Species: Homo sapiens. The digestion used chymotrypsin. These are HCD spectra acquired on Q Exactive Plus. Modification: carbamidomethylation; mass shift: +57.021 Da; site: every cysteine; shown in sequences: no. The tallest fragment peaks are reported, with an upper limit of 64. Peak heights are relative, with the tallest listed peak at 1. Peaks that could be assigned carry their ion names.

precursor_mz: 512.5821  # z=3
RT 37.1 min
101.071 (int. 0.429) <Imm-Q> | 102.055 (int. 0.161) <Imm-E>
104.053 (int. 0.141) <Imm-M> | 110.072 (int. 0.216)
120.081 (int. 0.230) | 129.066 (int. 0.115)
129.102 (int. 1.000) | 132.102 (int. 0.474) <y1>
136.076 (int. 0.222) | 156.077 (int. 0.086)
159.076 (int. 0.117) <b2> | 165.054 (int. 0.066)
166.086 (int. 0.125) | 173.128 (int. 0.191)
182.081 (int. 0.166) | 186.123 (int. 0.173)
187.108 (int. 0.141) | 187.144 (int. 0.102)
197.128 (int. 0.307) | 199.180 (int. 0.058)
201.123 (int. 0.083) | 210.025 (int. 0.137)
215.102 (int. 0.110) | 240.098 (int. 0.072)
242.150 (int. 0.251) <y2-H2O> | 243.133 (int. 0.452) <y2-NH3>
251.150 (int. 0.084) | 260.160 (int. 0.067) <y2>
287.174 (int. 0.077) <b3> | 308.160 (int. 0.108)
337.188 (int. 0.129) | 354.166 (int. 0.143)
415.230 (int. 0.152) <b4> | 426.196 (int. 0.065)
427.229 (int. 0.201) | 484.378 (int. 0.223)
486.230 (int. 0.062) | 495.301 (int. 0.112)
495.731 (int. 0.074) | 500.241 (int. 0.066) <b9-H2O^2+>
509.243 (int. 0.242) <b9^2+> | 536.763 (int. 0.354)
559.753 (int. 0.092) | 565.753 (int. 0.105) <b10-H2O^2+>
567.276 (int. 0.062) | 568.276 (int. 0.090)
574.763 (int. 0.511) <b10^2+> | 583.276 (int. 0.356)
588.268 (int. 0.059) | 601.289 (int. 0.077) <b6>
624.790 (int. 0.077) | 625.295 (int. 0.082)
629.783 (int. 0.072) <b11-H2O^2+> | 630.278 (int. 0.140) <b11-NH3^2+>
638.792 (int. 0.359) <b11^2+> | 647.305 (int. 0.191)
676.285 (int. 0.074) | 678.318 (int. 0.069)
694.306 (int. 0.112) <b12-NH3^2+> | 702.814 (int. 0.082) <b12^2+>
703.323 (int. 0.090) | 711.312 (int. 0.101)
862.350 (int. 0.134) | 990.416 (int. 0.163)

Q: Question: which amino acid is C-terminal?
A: The residue is leucine or isoleucine (L/I).

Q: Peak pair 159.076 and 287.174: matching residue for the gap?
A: That is a gap of 128.098, so it matches lysine (K) (residue mass 128.095).

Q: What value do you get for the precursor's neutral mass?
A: Mass (neutral) 1534.724 Da, computed as (m/z − 1.00728) × 3.

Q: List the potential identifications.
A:
- TGKQGEMREMQQL (confident, 99%)